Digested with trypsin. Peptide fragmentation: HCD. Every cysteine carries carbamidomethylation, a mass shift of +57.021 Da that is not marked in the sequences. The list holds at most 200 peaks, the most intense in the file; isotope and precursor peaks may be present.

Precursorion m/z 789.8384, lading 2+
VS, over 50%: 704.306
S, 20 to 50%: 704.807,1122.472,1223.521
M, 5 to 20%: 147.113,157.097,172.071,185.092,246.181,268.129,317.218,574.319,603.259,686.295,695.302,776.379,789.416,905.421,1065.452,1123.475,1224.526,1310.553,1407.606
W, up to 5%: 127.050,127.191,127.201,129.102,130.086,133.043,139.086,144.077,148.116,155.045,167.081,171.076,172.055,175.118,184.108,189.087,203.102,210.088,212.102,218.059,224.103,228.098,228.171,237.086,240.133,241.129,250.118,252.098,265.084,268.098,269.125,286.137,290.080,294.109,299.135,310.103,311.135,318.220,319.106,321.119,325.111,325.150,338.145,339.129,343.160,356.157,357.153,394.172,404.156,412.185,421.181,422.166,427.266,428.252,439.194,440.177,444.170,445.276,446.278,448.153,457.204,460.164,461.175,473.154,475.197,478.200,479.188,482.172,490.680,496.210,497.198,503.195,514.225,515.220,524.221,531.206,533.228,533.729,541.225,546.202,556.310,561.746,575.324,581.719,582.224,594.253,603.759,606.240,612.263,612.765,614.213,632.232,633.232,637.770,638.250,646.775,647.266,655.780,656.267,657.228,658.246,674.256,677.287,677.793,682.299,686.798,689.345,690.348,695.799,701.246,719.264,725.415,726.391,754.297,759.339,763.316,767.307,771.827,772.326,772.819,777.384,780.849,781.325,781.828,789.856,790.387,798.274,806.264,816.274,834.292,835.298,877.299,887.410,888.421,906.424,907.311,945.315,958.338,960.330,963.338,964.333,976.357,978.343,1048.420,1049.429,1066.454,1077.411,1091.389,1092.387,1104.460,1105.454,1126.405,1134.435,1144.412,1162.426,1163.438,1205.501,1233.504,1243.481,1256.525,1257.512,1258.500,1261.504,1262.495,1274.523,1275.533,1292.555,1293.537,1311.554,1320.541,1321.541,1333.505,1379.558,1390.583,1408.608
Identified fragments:
147.113	y(1) +K
246.181	y(2) +V
317.218	y(3) +A
445.276	y(4) +Q
574.319	y(5) +E
689.345	y(6) +D
776.379	y(7) +S
905.421	y(8) +E
1065.452	y(9) +C
533.228	y(9)^2
1122.472	y(10) +G
1223.521	y(11) +T
612.263	y(11)^2
1310.553	y(12) +S
655.780	y(12)^2
1407.606	y(13) +P
704.306	y(13)^2
172.071	b(2) +GN
269.125	b(3) +P
356.157	b(4) +S
457.204	b(5) +T
514.225	b(6) +G
674.256	b(7) +C
1333.505	b(13)
129.102	y(1)-H2O
130.086	y(1)-NH3
228.171	y(2)-H2O
427.266	y(4)-H2O
428.252	y(4)-NH3
556.310	y(5)-H2O
887.410	y(8)-H2O
1048.420	y(9)-NH3
524.221	y(9)-H2O^2
1104.460	y(10)-H2O
1205.501	y(11)-H2O
603.259	y(11)-H2O^2
1293.537	y(12)-NH3
646.775	y(12)-H2O^2
647.266	y(12)-NH3^2
1390.583	y(13)-NH3
695.302	y(13)-H2O^2
155.045	b(2)-NH3
252.098	b(3)-NH3
338.145	b(4)-H2O
339.129	b(4)-NH3
439.194	b(5)-H2O
440.177	b(5)-NH3
496.210	b(6)-H2O
497.198	b(6)-NH3
657.228	b(7)-NH3
144.077	a(2)
241.129	a(3)
781.325	precursor-NH3^2
157.097	internal PS-CO
167.081	internal PS-H2O
171.076	internal ST-H2O
184.108	internal NP-CO
185.092	internal PS
189.087	internal ST
212.102	internal NP
218.059	internal GC
268.129	internal PST-H2O
286.137	internal PST
290.080	internal CE
299.135	internal NPS
319.106	internal TGC
343.160	internal PSTG
444.170	internal DEQA
448.153	internal TGCE
460.164	internal SDEQ
503.195	internal PSTGC
632.232	internal PSTGCE
133.043	imm C(cam)
148.116	y(1) 13C
318.220	y(3) 13C
446.278	y(4) 13C
533.729	y(9)^2 13C
575.324	y(5) 13C
603.759	y(11)-H2O^2 13C
612.765	y(11)^2 13C
633.232	internal PSTGCE 13C
690.348	y(6) 13C
695.799	y(13)-H2O^2 13C
704.807	y(13)^2 13C
777.384	y(7) 13C
781.828	precursor-NH3^2 13C
888.421	y(8)-H2O 13C
906.424	y(8) 13C
1049.429	y(9)-NH3 13C
1066.454	y(9) 13C
1123.475	y(10) 13C
1224.526	y(11) 13C
1311.554	y(12) 13C
1408.608	y(13) 13C
Sequence: GNPSTGCESDEQAVK
Posterior probability: 0.99
PTMs: only the fixed ones
Theoretical neutral mass: 1577.6628 Da
Explained intensity: 80%
Bond coverage: 13 of 14
Precursor neutral mass: 1577.662 Da
Termini: one end was not made by the enzyme